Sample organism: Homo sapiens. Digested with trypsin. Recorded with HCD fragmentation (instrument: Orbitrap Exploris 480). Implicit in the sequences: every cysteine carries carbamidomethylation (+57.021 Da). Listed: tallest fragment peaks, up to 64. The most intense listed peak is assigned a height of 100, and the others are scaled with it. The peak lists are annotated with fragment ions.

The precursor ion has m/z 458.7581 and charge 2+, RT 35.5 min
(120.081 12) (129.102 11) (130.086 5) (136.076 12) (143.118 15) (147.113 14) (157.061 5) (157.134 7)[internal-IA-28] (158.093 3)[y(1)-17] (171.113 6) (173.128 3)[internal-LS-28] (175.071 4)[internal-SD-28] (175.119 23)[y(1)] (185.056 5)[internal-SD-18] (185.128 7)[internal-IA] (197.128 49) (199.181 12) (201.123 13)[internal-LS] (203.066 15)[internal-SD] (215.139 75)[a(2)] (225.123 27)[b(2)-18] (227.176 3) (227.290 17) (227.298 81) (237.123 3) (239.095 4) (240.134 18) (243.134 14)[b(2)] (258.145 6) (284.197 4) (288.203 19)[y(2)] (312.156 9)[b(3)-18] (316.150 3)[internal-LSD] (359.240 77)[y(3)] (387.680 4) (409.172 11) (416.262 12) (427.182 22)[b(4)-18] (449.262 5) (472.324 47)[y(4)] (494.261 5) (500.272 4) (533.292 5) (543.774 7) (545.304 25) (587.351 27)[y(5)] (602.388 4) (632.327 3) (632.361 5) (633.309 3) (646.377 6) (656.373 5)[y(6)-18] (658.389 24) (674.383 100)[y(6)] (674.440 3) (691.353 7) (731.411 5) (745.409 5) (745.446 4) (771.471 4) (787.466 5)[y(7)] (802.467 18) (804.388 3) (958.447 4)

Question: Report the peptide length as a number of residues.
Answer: Length: 8 residues.

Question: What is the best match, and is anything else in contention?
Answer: ELSDIALR
Assignment confidence: 99%

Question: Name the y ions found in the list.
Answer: y1, y2, y3, y4, y5, y6 and y7.

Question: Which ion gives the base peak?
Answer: For m/z 674.383, the assignment is y(6): the last 6 residues (SDIALR), charge 1+.

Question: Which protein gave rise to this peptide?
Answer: Fructose-bisphosphate aldolase C (ALDOC, P09972), residues 15 to 22.

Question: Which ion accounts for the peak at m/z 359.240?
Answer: m/z 359.240, ion y(3), the last 3 residues (ALR), charge 1+.